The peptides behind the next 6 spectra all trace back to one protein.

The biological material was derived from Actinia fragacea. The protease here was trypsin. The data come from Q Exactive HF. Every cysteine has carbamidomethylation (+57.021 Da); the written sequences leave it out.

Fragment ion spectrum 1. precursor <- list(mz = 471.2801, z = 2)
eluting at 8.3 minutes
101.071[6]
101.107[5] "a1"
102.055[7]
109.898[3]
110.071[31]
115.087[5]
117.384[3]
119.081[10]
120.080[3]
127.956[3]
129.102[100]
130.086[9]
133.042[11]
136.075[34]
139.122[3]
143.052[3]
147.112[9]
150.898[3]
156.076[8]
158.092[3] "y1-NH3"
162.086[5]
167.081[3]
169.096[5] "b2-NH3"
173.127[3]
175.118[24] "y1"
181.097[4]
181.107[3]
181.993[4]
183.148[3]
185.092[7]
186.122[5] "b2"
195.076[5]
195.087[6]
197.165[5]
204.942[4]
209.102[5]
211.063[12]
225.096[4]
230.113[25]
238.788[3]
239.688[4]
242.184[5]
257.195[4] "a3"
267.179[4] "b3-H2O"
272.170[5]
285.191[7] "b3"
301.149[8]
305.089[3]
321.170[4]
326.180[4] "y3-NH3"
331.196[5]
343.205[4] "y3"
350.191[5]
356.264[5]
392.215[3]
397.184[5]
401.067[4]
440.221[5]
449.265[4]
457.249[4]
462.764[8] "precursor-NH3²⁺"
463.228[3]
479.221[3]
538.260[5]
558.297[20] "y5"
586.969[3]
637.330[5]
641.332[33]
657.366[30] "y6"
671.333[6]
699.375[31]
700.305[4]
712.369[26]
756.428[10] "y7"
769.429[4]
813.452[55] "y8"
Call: KGVVNTPAR (fairly confident, 95%)

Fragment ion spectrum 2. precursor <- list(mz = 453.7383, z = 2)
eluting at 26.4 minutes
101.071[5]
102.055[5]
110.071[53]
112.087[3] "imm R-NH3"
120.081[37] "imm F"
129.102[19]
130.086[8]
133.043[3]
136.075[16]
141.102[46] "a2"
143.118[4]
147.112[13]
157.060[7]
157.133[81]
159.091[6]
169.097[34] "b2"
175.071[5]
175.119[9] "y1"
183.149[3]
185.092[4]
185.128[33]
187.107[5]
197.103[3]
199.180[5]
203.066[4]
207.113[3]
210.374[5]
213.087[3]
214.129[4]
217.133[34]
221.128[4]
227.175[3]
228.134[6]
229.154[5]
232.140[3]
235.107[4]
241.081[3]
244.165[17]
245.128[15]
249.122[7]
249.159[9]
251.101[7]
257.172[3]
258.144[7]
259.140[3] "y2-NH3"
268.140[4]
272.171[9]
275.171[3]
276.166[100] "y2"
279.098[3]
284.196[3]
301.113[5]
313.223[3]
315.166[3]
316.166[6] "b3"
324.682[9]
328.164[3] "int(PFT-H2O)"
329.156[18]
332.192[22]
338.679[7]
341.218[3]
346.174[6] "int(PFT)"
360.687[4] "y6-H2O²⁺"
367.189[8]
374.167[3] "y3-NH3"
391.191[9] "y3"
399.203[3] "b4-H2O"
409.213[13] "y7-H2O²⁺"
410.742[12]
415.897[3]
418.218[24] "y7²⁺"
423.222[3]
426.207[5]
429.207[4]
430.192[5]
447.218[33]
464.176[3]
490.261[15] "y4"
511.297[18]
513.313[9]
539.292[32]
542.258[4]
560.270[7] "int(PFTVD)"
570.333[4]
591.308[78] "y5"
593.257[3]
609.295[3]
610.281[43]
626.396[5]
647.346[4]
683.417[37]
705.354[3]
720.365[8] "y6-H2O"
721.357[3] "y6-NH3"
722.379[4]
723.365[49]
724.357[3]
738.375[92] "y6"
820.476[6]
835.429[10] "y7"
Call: APFTVDTR (confident, 99%)
Probably mixed in: ALLYDGQK/2 at m/z 454.25, with 147.112 y1, 185.128 b2, 275.171 y2, 332.192 y3, 447.218 y4, 610.281 y5, 723.365 y6

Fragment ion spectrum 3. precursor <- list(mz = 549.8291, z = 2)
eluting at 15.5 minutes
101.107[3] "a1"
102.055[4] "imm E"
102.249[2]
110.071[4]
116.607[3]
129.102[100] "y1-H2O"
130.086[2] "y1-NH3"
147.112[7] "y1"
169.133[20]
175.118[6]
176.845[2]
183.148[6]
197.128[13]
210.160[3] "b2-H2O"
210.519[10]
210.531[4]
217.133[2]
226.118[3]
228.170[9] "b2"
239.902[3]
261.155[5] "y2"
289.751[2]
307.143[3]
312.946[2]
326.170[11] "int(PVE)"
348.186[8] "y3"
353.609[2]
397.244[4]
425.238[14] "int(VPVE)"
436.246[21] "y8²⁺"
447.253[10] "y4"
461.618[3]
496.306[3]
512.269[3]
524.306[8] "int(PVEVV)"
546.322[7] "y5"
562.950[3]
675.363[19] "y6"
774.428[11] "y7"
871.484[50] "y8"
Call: KVPVEVVSNK (confident, 99%)

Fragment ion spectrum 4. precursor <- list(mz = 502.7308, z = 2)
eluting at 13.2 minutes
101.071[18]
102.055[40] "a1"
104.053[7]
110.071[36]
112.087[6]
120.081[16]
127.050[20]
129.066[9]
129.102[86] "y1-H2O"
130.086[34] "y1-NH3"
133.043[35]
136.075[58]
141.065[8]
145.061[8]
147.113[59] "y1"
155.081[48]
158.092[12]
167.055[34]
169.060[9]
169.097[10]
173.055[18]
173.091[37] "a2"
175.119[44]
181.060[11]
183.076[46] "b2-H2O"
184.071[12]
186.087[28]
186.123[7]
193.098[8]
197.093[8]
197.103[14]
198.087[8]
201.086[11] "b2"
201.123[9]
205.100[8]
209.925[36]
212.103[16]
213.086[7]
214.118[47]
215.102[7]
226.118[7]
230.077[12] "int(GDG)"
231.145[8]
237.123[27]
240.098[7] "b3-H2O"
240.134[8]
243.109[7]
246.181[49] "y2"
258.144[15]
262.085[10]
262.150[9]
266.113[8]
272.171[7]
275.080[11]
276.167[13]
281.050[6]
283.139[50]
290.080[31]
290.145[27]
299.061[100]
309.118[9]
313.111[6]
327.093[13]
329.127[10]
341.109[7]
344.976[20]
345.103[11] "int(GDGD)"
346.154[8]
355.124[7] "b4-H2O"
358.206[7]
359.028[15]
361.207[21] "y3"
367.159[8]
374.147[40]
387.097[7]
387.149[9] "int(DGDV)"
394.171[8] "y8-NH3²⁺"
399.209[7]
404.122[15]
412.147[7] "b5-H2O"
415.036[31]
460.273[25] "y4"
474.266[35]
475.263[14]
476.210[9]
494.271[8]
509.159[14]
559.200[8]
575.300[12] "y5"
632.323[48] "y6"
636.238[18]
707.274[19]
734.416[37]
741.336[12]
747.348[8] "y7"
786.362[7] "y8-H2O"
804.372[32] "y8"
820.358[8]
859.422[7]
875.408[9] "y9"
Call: EAGDGDVDVK (confident, 99%)

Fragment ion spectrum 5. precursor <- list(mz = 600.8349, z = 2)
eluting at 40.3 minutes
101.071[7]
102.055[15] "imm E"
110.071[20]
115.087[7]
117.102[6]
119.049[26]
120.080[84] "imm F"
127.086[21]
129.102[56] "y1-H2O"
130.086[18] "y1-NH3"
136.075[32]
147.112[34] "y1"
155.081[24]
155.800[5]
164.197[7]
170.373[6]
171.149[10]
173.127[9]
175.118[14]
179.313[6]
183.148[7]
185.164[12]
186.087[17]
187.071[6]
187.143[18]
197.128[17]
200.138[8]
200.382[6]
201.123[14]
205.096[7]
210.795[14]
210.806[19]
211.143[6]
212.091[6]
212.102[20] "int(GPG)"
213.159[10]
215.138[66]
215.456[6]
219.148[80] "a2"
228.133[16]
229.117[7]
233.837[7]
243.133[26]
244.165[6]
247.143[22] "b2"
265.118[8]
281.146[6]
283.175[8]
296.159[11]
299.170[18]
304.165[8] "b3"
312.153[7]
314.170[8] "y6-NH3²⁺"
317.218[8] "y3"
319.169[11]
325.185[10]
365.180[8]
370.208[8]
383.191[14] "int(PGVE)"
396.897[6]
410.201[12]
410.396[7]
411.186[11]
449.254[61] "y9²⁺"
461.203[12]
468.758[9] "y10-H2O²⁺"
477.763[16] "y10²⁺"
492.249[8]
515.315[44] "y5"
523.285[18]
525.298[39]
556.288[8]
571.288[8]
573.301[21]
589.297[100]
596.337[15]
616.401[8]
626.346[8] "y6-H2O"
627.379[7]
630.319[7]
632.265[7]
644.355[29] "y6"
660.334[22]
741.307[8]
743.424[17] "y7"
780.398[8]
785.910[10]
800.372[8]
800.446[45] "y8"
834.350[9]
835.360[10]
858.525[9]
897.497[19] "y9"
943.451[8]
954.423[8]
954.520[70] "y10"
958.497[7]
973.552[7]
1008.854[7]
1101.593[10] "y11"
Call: VFGPGVEPTGLK (confident, 99%)

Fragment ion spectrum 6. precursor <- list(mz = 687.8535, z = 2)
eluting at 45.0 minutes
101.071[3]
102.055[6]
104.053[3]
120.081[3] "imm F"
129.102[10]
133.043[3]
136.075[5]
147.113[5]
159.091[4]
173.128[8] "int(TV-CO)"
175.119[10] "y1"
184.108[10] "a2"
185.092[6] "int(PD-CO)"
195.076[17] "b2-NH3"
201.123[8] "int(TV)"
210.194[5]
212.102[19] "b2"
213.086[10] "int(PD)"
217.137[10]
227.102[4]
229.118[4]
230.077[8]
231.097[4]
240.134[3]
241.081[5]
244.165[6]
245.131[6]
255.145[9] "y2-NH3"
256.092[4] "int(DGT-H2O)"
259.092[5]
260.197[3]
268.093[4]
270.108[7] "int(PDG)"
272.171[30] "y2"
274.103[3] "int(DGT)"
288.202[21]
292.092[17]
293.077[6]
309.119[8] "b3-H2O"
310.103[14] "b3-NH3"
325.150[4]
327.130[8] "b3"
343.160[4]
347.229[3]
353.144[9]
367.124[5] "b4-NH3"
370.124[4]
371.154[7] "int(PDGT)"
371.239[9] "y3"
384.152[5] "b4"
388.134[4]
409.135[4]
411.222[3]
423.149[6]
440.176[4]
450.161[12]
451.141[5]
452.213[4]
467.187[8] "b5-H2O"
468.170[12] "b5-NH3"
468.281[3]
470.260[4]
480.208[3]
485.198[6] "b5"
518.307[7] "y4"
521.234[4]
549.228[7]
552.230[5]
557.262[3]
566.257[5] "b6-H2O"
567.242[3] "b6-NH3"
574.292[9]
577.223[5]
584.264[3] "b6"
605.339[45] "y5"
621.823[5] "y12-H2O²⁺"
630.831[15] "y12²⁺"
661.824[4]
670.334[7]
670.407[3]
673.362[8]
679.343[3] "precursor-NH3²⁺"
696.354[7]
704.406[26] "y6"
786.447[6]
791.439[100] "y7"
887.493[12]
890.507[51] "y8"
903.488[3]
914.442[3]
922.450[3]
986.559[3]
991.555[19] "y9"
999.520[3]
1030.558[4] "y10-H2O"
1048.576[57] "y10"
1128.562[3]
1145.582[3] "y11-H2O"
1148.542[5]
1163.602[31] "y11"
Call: NPDGTVSVSFVPR (confident, 99%)

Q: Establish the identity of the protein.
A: Filamin-A-like (LOC116305872, A0A6P8IWE9, Actinia tenebrosa).